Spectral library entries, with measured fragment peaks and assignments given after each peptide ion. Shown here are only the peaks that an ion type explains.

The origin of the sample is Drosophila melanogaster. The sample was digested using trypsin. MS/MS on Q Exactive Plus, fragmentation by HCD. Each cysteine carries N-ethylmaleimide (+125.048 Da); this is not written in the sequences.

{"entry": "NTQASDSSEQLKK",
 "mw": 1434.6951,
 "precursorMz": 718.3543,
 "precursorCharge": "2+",
 "peaks": [[101.071, 45, "imm. Q"], [147.113, 15, "y1"], [188.103, 29, "a2"], [198.087, 21, "b2-H2O"], [216.098, 35, "b2"], [275.208, 30, "y2"], [326.147, 23, "b3-H2O"], [327.129, 12, "b3-NH3"], [344.156, 23, "b3"], [415.193, 33, "b4"], [601.805, 28, "y11-H2O++"], [602.296, 38, "y11-NH3++"], [610.809, 35, "y11++"], [709.347, 46, "prec-H2O++"], [819.454, 25, "y7"], [934.484, 20, "y8"], [1021.517, 100, "y9"], [1092.549, 72, "y10"], [1220.607, 36, "y11"]]}
Confidence: firm

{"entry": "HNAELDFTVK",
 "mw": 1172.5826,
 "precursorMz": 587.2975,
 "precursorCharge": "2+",
 "peaks": [[84.081, 9, "imm. K-NH3"], [86.097, 16, "imm. L/I"], [110.072, 100, "imm. H"], [120.081, 8, "imm. F"], [129.103, 25, "y1-H2O"], [130.086, 11, "y1-NH3"], [147.113, 26, "y1"], [235.083, 7, "b2-NH3"], [246.181, 13, "y2"], [252.109, 34, "b2"], [455.706, 6, "b8-H2O++"], [494.297, 10, "y4"], [565.275, 6, "b5"], [578.295, 8, "prec-H2O++"], [578.787, 10, "prec-NH3++"], [680.300, 16, "b6"], [827.369, 6, "b7"], [851.452, 8, "y7"], [910.405, 9, "b8-H2O"], [922.486, 20, "y8"], [928.419, 7, "b8"], [1036.532, 26, "y9"]]}
Confidence: firm

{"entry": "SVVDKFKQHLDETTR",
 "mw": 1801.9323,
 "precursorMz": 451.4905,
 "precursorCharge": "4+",
 "peaks": [[159.113, 100, "a2"], [175.119, 26, "y1"], [187.108, 18, "b2"], [468.253, 17, "y11+++"], [506.257, 9, "y4"], [506.596, 23, "y12+++"], [539.618, 78, "y13+++"], [564.295, 12, "y9++"], [572.641, 11, "y14+++"], [621.285, 25, "y5"], [637.828, 18, "y10++"], [701.877, 14, "y11++"], [734.366, 15, "y6"], [759.388, 17, "y12++"]]}
Confidence: firm

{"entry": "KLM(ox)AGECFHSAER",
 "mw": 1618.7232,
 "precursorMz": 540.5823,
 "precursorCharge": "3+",
 "peaks": [[120.081, 67, "imm. F"], [175.119, 77, "y1"], [300.148, 41, "y5++"], [462.232, 100, "y4"], [487.709, 22, "y7++"], [519.250, 59, "prec-CH4SO+++"], [534.575, 34, "prec-H2O+++"], [580.741, 34, "y9++"], [599.289, 69, "y5"], [616.259, 50, "y10++"], [657.780, 59, "y11-CH4SO++"], [689.780, 35, "y11++"], [714.318, 25, "b12-H2O++"]]}
Confidence: firm

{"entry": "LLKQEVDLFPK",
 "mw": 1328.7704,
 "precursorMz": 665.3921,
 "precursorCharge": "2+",
 "peaks": [[120.081, 13, "imm. F"], [129.103, 100, "y1-H2O"], [130.087, 5, "y1-NH3"], [147.113, 15, "y1"], [199.181, 17, "a2"], [226.155, 8, "y2-H2O"], [227.175, 7, "b2"], [242.186, 6, "LK internal"], [244.166, 49, "y2"], [391.234, 5, "y3"], [504.319, 9, "y4"], [552.309, 37, "y9++"], [608.853, 9, "y10++"], [656.879, 5, "prec-NH3++"], [718.412, 5, "y6"], [847.456, 13, "y7"], [958.493, 9, "y8-NH3"], [975.515, 19, "y8"], [1086.622, 7, "b9"], [1103.611, 13, "y9"]]}
Confidence: firm